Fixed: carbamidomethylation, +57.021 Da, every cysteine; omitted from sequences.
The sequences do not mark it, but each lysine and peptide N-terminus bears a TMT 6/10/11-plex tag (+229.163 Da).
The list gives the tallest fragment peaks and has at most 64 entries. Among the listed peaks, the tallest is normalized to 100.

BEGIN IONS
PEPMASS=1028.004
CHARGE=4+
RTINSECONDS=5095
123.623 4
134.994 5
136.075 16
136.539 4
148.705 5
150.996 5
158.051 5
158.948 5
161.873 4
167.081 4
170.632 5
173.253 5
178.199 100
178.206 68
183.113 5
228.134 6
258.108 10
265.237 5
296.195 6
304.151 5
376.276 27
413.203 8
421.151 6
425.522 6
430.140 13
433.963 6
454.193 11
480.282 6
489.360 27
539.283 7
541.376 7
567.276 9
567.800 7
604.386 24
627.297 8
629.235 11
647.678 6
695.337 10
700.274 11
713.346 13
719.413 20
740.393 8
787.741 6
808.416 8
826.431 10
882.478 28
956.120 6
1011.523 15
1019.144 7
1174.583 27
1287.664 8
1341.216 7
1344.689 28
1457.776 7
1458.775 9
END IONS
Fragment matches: y1 +K = 376.276, y2 +L = 489.360, y3 +D = 604.386, y4 +D = 719.413, y5 +Y = 882.478, y6 +E = 1011.523, y7 +Y = 1174.583, y8 +L = 1287.664, y9 +G = 1344.689, y10 +L = 1457.776, GAV internal = 228.134, AEG internal = 258.108, PSVE internal = 413.203, DPCG internal = 430.140, PSVEVD internal = 627.297, PCGDAQ internal = 629.235, imm. Y = 136.075, y10 M+1 = 1458.775
Top candidate: QDLELPSVEVDPCGDAQAAAEGAVLGLYEYDDLK
Certainty: good
PTMs: only the fixed ones
Explained intensity: 42%
Bonds covered: 10 of 33
Species: Mus musculus
Precursor neutral mass: 4107.987 Da
Termini: one end was not made by the enzyme
Order not fixed by the main ion series: Q1-V24

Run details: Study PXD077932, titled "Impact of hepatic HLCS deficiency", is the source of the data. The biological material was derived from Mus musculus. Proteins were digested with trypsin. Fragmentation: HCD; instrument: Orbitrap Fusion Lumos.